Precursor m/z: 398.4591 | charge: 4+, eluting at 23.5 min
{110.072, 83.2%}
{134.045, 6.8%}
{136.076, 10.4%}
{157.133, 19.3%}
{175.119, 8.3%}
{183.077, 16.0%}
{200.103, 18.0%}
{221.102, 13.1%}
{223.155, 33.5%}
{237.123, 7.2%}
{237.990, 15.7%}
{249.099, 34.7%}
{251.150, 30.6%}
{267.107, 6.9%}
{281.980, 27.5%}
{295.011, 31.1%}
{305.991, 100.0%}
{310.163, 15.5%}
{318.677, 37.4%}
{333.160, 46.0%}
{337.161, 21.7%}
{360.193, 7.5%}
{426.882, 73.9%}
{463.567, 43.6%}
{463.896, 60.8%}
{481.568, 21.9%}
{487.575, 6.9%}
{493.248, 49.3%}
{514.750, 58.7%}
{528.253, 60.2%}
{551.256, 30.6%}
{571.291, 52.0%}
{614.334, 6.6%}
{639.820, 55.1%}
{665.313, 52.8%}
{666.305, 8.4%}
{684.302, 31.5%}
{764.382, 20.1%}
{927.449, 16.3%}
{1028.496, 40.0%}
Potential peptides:
* LAQHITYVHQ[+0.9840]HSR (confidence 0.99)
Modified residues: deamidation on Q10 | Chemical formula: C70H107N23O20 | Monoisotopic mass: 1589.8063 Da | Protein: DNA replication licensing factor MCM7 (MCM7, P33993) | Residues: 533-545 | Organism: Homo sapiens | Precursor neutral mass: 1589.807 Da
Fragment ions: 175.119 is y1; 528.253 is y4; 665.313 is y5; 333.160 is y5^2; 764.382 is y6; 927.449 is y7; 1028.496 is y8; 514.750 is y8^2; 571.291 is y9^2; 639.820 is y10^2; 426.882 is y10^3; 493.248 is y12^3; 157.133 is a2; 200.103 is internal AQ; 223.155 is internal HI-CO; 251.150 is internal HI; 267.107 is internal HQ[+0.9840]; 337.161 is internal AQH; 110.072 is immonium H; 136.076 is immonium Y

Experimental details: The origin of the sample is Homo sapiens. Proteins were digested with trypsin. Fragmentation type: HCD.